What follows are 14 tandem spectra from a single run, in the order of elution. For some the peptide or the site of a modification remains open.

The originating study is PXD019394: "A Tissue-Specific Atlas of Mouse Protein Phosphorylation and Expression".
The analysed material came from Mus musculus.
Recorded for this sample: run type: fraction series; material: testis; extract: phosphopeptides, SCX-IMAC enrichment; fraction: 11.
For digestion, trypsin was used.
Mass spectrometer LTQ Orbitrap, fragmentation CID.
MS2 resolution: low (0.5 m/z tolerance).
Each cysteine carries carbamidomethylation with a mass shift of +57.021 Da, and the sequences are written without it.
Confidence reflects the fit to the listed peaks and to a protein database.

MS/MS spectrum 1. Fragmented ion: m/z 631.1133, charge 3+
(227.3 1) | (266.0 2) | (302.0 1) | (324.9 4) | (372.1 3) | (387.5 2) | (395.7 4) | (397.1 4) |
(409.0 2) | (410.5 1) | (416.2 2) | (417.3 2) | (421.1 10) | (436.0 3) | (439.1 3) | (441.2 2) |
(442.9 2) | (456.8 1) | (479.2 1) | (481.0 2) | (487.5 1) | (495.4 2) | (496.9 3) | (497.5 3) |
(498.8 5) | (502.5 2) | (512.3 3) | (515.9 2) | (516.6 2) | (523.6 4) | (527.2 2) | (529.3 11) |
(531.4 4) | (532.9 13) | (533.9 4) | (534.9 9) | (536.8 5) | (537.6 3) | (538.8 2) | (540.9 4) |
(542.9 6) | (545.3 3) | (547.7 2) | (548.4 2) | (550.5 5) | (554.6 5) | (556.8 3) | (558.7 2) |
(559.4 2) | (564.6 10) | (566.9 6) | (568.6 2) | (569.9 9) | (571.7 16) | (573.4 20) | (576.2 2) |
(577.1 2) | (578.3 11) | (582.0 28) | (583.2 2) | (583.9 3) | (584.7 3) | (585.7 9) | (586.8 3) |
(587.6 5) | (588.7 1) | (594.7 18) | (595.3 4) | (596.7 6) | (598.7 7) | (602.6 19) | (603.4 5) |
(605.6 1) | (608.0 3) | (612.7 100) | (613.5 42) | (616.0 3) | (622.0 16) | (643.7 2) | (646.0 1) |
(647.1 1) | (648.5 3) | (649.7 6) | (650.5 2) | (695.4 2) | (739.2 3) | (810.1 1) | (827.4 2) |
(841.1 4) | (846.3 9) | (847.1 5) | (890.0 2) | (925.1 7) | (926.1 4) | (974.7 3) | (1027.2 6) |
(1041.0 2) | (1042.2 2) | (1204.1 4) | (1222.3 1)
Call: not identified

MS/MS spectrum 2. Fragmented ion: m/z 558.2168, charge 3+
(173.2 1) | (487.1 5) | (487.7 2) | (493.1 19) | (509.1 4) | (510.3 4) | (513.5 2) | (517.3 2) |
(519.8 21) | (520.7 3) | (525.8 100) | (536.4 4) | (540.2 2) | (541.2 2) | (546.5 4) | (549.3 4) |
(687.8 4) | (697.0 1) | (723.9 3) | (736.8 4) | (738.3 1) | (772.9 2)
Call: KS(+79.97)LSDSESDDSKS(+79.97)K
Certainty: 20%
Other candidates: KS(+79.97)LSDSESDDS(+79.97)KSK [15%]; KSLS(+79.97)DSESDDSKS(+79.97)K [10%]; KSLS(+79.97)DSESDDS(+79.97)KSK [10%]; another sequence or form [45%]
Same sequence; the site is what is uncertain.
Assignments (first sequence): 525.8: precursor-H3PO4^3, 546.5: y5-H3PO4, 723.9: y13-H3PO4^2

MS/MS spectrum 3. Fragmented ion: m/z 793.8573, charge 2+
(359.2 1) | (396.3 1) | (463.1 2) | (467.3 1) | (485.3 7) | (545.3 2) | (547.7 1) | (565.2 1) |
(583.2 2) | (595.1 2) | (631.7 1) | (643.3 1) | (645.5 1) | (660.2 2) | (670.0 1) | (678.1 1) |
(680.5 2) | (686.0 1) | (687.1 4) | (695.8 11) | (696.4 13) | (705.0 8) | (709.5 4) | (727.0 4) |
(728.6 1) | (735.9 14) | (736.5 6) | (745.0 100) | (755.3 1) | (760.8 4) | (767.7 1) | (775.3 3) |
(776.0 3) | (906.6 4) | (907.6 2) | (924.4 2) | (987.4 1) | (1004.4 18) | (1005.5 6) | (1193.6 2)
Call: VKS(+79.97)STPPRQS(+79.97)PSR
Certainty: 70%
Other candidates: VKS(+79.97)ST(+79.97)PPRQSPSR [10%]; VKSST(+79.97)PPRQS(+79.97)PSR [5%]; another sequence or form [15%]
Same sequence; the site is what is uncertain.
Assignments (first sequence): 485.3: b5-H3PO4, 695.8: y12-H3PO4^2, 745.0: precursor-H3PO4^2, 906.6: y8-H3PO4, 907.6: y8-H3PO4 isotope, 1004.4: y8, 1005.5: y8 isotope

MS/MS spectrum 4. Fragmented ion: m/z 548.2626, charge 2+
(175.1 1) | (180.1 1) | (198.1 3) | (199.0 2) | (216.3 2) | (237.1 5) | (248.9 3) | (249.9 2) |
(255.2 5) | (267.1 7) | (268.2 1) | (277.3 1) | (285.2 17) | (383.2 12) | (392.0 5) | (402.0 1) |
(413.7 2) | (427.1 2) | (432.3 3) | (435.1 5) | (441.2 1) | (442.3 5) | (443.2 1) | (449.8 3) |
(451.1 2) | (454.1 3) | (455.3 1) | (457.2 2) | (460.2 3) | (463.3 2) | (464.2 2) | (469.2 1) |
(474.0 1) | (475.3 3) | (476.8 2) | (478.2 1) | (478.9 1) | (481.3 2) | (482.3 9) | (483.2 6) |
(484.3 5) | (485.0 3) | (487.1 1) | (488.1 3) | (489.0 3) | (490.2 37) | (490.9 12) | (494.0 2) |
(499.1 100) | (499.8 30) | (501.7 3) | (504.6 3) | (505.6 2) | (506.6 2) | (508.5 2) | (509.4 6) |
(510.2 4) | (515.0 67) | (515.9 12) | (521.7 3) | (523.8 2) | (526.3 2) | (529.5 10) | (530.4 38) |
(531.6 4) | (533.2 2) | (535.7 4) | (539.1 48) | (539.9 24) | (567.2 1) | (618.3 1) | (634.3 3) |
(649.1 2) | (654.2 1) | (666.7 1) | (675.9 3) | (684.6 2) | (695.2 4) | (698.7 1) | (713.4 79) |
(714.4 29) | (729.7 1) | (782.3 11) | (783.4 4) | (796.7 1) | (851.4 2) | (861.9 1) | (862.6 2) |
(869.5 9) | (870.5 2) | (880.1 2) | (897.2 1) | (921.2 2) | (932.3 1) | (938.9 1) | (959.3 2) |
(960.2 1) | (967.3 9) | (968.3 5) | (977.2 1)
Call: KSS(+79.97)PSSPAVR
Certainty: 65%
Other candidates: another sequence or form [35%]
Assignments: 198.1: b2-H2O, 216.3: b2, 285.2: b3-H3PO4, 383.2: b3, 442.3: y4, 443.2: y4 isotope, 463.3: b4-NH3, 469.2: b5-H3PO4, 499.1: precursor-H3PO4^2, 529.5: y5, 539.1: precursor-H2O^2, 713.4: y7, 714.4: y7 isotope, 782.3: y8-H3PO4, 783.4: y8-H3PO4 isotope, 869.5: y9-H3PO4, 870.5: y9-H3PO4 isotope, 967.3: y9, 968.3: y9 isotope

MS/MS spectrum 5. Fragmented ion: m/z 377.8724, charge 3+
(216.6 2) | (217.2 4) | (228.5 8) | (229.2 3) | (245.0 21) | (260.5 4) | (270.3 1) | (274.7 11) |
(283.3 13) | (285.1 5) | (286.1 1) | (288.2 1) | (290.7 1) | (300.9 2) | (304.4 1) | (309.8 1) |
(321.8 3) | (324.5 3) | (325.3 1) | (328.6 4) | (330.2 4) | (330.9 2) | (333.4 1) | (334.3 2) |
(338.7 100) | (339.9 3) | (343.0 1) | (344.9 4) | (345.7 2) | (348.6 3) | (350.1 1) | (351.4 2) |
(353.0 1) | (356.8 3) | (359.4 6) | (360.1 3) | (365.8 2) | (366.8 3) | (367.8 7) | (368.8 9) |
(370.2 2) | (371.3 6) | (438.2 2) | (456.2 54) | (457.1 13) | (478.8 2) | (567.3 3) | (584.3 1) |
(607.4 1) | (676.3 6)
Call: no peptide assigned

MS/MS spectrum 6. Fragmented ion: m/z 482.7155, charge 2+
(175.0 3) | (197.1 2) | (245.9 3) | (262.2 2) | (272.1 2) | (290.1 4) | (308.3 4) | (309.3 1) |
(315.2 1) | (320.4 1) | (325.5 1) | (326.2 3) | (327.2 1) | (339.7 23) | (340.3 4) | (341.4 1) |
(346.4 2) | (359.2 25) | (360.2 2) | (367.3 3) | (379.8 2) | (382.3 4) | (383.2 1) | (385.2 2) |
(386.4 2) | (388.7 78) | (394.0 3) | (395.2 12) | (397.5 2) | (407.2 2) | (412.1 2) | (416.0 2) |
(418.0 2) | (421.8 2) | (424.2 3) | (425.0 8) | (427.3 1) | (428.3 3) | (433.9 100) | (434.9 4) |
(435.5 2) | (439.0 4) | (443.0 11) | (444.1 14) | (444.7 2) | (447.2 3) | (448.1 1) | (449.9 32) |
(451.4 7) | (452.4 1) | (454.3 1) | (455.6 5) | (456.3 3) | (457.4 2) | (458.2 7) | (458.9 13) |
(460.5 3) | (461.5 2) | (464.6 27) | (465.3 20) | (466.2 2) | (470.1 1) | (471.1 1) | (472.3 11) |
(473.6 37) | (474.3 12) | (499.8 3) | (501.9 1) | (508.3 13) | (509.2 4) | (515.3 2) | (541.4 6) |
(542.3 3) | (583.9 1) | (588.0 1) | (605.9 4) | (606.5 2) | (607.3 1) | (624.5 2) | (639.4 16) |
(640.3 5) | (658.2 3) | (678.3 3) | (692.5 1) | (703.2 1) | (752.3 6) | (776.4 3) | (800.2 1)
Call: STHS(+79.97)LPSR
Certainty: 95%
Assignments: 175.0: y1, 308.3: b3-H2O, 326.2: b3, 339.7: y6-H3PO4^2, 359.2: y3, 360.2: y3 isotope, 388.7: y6^2, 395.2: b4-H3PO4, 433.9: precursor-H3PO4^2, 472.3: y4, 473.6: precursor-H2O^2, 508.3: b5-H3PO4, 509.2: b5-H3PO4 isotope, 541.4: y5-H3PO4, 639.4: y5, 640.3: y5 isotope, 678.3: y6-H3PO4, 776.4: y6

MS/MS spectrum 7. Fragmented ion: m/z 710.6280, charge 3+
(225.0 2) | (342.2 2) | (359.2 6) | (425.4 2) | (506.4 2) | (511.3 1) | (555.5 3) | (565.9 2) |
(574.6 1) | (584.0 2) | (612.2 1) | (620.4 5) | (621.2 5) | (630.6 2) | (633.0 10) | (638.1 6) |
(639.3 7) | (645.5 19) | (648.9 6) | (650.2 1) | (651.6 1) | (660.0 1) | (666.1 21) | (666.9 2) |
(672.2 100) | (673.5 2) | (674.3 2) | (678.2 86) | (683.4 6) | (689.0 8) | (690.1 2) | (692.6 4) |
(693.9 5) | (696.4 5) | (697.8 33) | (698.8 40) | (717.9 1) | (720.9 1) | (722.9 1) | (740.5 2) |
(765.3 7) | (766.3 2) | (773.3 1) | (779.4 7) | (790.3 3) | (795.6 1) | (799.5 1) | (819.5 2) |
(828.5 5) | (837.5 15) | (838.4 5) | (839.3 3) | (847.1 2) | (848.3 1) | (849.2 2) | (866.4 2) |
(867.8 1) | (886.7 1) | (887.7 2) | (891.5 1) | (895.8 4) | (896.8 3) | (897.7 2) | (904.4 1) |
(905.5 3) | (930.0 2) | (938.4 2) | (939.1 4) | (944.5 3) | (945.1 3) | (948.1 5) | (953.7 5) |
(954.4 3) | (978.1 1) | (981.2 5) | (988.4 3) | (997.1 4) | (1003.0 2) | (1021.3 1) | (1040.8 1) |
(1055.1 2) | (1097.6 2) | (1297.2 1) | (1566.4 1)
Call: HSLSGS(+79.97)SPGMKDTPQT(+79.97)PSR
Certainty: 40%
Other candidates: HSLS(+79.97)GSSPGMKDTPQT(+79.97)PSR [30%]; HSLSGSS(+79.97)PGMKDTPQT(+79.97)PSR [25%]
Same sequence; the site is what is uncertain.
Assignments (first sequence): 359.2: y3, 633.0: b12^2, 638.1: b7-H3PO4, 678.2: precursor-H3PO4^3, 692.6: y13-H3PO4^2, 697.8: y12^2, 765.3: y6, 766.3: y6 isotope, 837.5: b16-H3PO4^2, 866.4: y7, 944.5: y17-H2O^2, 948.1: y18-H3PO4^2, 981.2: y8, 997.1: y18^2

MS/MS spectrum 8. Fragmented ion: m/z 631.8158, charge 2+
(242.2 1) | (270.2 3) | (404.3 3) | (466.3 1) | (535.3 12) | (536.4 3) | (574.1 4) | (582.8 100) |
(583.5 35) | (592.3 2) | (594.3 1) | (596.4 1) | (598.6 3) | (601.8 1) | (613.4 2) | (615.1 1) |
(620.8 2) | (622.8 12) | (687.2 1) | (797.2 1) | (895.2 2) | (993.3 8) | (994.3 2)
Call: RIPVS(+79.97)PEQTR
Certainty: 75%
Other candidates: another sequence or form [25%]
Assignments: 270.2: b2, 404.3: y3, 535.3: b5-H3PO4, 536.4: b5-H3PO4 isotope, 582.8: precursor-H3PO4^2, 613.4: y5-NH3, 622.8: precursor-H2O^2, 993.3: y8, 994.3: y8 isotope

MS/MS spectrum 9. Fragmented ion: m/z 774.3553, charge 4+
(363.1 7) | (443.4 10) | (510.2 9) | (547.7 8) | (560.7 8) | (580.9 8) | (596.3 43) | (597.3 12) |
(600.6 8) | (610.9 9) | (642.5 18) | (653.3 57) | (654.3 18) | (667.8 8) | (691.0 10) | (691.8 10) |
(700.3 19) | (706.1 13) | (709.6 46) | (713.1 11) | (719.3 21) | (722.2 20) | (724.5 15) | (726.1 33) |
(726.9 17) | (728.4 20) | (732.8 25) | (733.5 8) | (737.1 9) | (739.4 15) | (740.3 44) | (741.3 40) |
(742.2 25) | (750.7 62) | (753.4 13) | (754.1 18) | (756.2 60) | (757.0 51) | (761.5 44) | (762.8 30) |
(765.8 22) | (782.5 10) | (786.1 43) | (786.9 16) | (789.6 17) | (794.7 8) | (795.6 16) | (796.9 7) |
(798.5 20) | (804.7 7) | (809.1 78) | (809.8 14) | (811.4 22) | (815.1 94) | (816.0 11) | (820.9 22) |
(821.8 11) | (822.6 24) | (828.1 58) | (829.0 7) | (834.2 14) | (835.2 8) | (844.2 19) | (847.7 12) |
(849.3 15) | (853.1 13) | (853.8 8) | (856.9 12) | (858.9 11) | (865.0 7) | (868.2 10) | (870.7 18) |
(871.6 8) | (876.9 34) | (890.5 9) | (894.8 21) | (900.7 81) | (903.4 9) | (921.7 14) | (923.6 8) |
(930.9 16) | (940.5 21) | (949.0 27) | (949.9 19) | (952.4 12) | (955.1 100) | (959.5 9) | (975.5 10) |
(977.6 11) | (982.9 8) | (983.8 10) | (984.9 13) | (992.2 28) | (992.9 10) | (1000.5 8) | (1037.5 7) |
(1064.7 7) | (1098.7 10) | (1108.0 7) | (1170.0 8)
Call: S(+79.97)PVGKSPPATGSAYGSSQKEESAASGGAAYSK
Certainty: 50%
Other candidates: SPVGKS(+79.97)PPATGSAYGSSQKEESAASGGAAYSK [35%]; SPVGKSPPATGS(+79.97)AYGSSQKEESAASGGAAYSK [5%]
Same sequence; the site is what is uncertain.
Assignments (first sequence): 560.7: b13-H3PO4^2, 596.3: y6, 597.3: y6 isotope, 653.3: y7, 654.3: y7 isotope, 691.0: b14^2, 709.6: b21^3, 719.3: b15^2, 733.5: b7, 740.3: y8, 762.8: b16^2, 786.1: y16^2, 811.4: y9

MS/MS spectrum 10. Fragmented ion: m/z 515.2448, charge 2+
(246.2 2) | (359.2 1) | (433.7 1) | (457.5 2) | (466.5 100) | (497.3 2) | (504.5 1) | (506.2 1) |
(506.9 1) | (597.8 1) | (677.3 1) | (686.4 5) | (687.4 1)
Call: no reliable match

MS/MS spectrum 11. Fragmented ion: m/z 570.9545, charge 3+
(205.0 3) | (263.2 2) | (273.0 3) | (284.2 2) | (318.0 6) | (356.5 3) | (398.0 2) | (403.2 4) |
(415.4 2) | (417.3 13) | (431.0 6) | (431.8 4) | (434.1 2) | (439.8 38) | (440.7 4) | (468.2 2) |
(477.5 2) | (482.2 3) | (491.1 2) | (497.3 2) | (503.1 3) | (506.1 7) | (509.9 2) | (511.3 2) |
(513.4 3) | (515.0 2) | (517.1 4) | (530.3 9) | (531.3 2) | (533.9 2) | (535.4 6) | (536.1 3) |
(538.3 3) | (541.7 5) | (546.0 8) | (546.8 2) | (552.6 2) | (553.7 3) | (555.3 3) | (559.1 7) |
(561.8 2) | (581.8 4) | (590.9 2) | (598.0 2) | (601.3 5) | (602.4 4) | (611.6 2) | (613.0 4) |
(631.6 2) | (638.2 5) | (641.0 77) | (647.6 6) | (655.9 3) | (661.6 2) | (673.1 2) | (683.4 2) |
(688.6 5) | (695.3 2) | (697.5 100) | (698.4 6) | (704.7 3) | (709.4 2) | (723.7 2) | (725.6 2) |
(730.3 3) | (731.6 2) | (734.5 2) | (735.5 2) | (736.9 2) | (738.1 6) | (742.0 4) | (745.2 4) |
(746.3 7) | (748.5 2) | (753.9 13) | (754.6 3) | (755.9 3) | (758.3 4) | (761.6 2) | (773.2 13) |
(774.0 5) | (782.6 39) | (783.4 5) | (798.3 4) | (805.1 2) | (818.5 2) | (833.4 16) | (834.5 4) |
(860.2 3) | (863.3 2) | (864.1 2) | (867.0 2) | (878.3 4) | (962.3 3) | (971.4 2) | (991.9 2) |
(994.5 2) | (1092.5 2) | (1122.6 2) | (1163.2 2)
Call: FGIIMRDPQTEEFK
Certainty: 95%
Assignments: 205.0: b2, 318.0: b3, 417.3: b7^2, 439.8: y7^2, 530.3: b9^2, 641.0: y10^2, 697.5: y11^2, 753.9: y12^2, 773.2: y13-H2O^2, 782.6: y13^2 or b13^2, 833.4: b7, 834.5: b7 isotope, 878.3: y7

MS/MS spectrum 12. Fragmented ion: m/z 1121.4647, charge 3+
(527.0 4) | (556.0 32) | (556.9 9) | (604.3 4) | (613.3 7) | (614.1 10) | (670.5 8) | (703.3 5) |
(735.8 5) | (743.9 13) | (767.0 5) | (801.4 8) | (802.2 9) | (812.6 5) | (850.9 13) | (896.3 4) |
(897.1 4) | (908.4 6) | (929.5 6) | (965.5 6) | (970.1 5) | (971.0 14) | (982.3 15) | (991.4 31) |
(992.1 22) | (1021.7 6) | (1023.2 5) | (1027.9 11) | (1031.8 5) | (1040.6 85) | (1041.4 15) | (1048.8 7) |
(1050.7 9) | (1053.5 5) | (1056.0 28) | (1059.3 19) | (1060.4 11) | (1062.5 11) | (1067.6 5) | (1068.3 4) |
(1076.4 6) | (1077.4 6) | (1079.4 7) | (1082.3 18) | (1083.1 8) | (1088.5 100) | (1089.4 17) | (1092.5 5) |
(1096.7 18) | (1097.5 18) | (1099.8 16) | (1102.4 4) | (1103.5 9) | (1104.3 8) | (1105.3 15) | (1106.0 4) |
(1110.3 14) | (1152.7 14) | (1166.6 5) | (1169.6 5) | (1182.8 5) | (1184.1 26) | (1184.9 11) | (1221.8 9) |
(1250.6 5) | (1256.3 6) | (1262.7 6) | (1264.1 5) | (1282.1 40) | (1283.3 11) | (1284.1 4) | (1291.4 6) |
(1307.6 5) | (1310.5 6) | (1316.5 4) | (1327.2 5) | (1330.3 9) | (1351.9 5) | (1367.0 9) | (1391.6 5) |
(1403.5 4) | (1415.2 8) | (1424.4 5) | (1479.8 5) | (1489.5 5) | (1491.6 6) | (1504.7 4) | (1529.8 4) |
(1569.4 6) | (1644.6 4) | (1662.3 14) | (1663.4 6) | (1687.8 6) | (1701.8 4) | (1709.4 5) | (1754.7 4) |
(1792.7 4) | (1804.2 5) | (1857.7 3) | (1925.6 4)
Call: none found

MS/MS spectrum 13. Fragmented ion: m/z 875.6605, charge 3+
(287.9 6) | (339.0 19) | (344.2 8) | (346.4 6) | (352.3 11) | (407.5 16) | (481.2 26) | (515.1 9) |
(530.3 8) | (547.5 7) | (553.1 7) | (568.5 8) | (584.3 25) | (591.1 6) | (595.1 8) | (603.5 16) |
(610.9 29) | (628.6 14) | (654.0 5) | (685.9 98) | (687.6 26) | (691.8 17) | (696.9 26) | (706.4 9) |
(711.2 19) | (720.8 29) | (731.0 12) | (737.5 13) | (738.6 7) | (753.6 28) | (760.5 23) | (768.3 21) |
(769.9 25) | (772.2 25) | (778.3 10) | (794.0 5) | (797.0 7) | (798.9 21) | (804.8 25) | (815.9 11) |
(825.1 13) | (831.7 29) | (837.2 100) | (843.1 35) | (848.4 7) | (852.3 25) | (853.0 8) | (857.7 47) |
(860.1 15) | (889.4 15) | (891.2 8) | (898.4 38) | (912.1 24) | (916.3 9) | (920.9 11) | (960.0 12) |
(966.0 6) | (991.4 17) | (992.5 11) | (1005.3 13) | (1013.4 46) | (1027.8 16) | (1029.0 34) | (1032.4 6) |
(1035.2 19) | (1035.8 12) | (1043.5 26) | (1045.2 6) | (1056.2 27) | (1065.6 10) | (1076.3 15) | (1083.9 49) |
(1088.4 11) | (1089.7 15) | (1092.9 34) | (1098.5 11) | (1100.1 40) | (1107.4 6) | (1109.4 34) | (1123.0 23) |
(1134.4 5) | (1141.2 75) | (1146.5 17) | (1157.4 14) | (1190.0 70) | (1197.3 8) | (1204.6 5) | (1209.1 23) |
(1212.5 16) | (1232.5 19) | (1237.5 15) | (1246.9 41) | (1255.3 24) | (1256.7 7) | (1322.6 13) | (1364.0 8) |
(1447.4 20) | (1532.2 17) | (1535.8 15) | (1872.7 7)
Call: not identified

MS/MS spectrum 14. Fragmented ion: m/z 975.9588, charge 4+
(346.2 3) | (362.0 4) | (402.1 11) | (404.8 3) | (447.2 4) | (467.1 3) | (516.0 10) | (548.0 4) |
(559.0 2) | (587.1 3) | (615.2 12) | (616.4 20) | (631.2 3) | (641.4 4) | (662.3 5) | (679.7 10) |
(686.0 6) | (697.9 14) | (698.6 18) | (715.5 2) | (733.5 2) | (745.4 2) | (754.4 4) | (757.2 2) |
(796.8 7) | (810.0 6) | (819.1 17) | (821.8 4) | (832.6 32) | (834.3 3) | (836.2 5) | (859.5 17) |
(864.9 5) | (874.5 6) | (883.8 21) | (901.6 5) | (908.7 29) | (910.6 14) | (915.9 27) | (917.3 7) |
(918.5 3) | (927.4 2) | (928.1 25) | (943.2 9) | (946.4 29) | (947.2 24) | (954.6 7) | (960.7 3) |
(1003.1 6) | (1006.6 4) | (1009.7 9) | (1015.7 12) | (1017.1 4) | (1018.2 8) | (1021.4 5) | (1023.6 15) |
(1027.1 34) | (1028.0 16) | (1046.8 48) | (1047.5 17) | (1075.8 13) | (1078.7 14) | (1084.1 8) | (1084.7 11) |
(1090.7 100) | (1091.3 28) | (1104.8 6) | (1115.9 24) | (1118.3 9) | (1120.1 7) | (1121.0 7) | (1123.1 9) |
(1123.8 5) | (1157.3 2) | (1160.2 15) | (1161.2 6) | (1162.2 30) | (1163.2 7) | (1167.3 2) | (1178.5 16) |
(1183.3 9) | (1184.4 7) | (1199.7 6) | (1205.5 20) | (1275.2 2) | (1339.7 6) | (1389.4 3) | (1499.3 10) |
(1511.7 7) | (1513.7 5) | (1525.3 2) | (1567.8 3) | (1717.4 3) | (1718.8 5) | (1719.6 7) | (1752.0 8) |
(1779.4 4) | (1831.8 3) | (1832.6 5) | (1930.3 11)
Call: unassigned